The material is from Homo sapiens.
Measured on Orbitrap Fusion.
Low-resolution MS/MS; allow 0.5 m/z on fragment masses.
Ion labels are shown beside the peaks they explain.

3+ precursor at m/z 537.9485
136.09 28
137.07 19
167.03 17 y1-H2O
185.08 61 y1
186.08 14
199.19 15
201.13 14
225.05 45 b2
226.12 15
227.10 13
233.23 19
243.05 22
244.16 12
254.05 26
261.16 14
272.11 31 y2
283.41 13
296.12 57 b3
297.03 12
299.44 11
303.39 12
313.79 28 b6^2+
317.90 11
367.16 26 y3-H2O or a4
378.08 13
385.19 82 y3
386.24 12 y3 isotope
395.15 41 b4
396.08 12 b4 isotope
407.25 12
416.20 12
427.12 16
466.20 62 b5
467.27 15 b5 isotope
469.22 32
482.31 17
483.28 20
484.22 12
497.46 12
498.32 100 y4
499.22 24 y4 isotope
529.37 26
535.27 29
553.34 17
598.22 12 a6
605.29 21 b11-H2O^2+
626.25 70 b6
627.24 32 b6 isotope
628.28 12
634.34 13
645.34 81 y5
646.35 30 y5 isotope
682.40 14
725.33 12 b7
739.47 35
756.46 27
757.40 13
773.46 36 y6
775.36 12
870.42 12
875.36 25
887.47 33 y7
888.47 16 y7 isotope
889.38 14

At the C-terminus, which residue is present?
R, that is, arginine.

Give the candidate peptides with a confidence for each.
SHAVAC(cam)VNQFIISR(+10)
Est. probability: 0.99

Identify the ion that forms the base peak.
m/z 498.32 is labelled y4, which refers to the last 4 residues (IISR), charge 1+.

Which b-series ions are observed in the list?
b2, b3, b4, b5, b6 and b7.

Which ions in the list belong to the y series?
y1, y2, y3, y4, y5, y6 and y7.

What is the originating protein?
Transportin-1 (TNPO1, Q92973), residues 200 to 213.